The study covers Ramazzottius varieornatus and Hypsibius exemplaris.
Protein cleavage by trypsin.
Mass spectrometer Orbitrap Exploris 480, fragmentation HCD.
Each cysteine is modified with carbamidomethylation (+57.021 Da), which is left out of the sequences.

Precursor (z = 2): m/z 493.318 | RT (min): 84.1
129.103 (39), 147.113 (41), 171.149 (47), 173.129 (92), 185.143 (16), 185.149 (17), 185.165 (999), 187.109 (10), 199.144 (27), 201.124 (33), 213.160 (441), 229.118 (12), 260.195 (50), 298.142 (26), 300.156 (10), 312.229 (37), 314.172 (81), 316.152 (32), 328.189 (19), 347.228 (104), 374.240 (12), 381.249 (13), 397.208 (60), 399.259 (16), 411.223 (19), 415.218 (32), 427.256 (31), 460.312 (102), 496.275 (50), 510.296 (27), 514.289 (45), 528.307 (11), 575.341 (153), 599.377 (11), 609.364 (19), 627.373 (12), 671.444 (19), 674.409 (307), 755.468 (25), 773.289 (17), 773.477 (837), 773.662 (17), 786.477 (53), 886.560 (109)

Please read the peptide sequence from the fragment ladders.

The precursor at m/z 493.318, charge 2+, has a neutral mass of 984.621 Da.

y series, read from the C-terminus, beginning at water plus a proton (19.018):
y1 147.113: +128.095 = K
y2 260.195: +113.082 = L/I
y3 347.228: +87.033 = S
y4 460.312: +113.084 = L/I
y5 575.341: +115.029 = D
y6 674.409: +99.068 = V
y7 773.477: +99.068 = V
y8 886.560: +113.083 = L/I
From the last y ion up to MH+: 99.07 = V

We read the b series from the N-terminus, starting from a proton (1.007):
b2 213.160: +212.153 = a gap, perhaps L/I + V
b3 312.229: +99.069 = V

This spectrum was matched to VIVVDLSLK, which has a computed mass of 984.622 Da. Caveat: nothing in these steps tells L from I.

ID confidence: 99%
Peaks accounted for:
ion	m/z
y1-H2O	129.103
y1	147.113
internal VV-CO	171.149
internal LS-CO	173.129
a2	185.165
internal VV	199.144
internal LS	201.124
b2	213.160
internal DL	229.118
y2	260.195
internal DLS-H2O	298.142
b3	312.229
internal VVD	314.172
internal DLS	316.152
internal VDL	328.189
y3	347.228
internal VDLS	415.218
internal IVVD	427.256
y4	460.312
y5	575.341
y6	674.409
y7-H2O	755.468
y7	773.477
y8	886.560